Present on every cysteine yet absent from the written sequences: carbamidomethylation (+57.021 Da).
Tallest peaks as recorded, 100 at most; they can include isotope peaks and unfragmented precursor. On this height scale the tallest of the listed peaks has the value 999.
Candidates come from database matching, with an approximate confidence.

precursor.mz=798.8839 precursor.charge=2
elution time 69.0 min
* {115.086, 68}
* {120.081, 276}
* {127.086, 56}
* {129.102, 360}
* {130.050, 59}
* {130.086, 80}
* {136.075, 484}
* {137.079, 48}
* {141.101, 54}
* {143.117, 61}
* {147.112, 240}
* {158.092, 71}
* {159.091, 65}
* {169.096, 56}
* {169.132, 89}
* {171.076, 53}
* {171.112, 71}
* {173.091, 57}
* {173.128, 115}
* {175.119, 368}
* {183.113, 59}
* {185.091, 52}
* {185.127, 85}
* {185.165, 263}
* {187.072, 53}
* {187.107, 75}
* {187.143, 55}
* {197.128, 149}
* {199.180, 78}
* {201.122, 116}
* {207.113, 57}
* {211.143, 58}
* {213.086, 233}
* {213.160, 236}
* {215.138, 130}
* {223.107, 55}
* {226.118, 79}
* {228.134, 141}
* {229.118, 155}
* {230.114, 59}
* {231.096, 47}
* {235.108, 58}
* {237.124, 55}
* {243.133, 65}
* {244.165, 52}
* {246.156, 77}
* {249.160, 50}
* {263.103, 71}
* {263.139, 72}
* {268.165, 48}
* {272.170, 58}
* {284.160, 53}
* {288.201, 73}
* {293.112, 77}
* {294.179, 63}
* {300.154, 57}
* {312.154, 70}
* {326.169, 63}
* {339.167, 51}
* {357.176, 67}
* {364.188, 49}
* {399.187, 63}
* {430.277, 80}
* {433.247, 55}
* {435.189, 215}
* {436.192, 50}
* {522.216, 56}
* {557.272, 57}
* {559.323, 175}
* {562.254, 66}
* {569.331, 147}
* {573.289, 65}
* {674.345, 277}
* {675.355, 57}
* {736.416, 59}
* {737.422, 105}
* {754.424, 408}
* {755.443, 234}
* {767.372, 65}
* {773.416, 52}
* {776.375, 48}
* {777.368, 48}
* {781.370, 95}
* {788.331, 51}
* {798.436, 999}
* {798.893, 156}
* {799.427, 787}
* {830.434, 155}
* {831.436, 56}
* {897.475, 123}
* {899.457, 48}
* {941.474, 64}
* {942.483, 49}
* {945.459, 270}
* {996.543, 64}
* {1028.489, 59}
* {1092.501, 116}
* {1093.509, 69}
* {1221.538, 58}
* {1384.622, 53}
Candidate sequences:
- VLYEM[+15.9949]DGVN[+0.9840]EALAR, probability 0.99
Elemental formula: C68H109N17O25S
Monoisotopic mass: 1595.7501 Da
Precursor mass error: +2.0 ppm
Intensity explained: 24%
Bonds covered: 11 of 13
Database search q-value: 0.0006
Measured neutral mass: 1595.753 Da
Assigned peaks: 175.119 is y1, 246.156 is y2, 430.277 is y4, 559.323 is y5, 674.345 is y6, 773.416 is y7, 830.434 is y8, 945.459 is y9, 1092.501 is y10, 1221.538 is y11, 213.160 is b2, 158.092 is y1-NH3, 185.165 is a2, 136.075 is immonium Y, 137.079 is immonium Y isotope, 831.436 is y8 isotope, 1093.509 is y10 isotope

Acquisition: The protease used was trypsin. Run on Q Exactive Plus, fragmented with HCD.